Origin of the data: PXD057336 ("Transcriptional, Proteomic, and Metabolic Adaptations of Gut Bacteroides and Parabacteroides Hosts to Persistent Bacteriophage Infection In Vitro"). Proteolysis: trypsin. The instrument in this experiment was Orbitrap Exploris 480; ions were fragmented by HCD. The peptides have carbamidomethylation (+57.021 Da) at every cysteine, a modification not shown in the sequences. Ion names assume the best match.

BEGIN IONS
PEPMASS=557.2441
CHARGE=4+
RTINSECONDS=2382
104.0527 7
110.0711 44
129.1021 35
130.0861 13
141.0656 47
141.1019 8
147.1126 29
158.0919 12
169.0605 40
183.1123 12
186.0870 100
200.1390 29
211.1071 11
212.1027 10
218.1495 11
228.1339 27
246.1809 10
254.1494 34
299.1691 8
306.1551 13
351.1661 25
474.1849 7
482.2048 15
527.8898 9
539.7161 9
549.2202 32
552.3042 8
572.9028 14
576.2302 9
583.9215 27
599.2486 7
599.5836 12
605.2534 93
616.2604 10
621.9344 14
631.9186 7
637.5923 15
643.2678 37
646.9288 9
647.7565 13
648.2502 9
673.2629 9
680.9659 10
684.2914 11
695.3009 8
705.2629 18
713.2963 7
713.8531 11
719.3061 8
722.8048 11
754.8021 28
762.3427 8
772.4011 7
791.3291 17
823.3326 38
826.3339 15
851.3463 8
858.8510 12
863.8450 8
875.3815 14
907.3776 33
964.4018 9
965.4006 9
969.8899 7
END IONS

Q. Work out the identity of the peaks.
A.
y1 +K	147.11
y2 +A	218.15
y6	695.30
y7 +M	826.33
y8²⁺ +H	482.20
y9²⁺ +D	539.72
y11²⁺ +SE	647.76
y12²⁺ +D	705.26
y13²⁺ +V	754.80
y14²⁺ +H	823.33
y14³⁺	549.22
y15²⁺ +A	858.85
y15³⁺	572.90
y16²⁺ +P	907.38
y16³⁺	605.25
y17²⁺ +N	964.40
y17³⁺	643.27
y18³⁺ +I	680.97
b2 +AN	186.09
b3 +I	299.17
y1-H2O	129.10
y1-NH3	130.09
y2-H2O	200.14
y7-CH4SO	762.34
y13-CH4SO²⁺	722.80
y14-CH4SO²⁺	791.33
y16-CH4SO²⁺	875.38
b2-NH3	169.06
a2	158.09
NP internal	212.10
NI internal	228.13
PAH internal	306.16
imm M	104.05
imm H	110.07

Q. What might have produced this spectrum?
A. ANINPAHVDSEDHMESNM[Oxidation]AK
ID confidence: 90%
Also possible: ANINPAHVDSEDHM[Oxidation]ESNMAK 10%
The site of the modification is ambiguous.

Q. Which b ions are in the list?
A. b2 and b3.

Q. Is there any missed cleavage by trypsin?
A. It has none.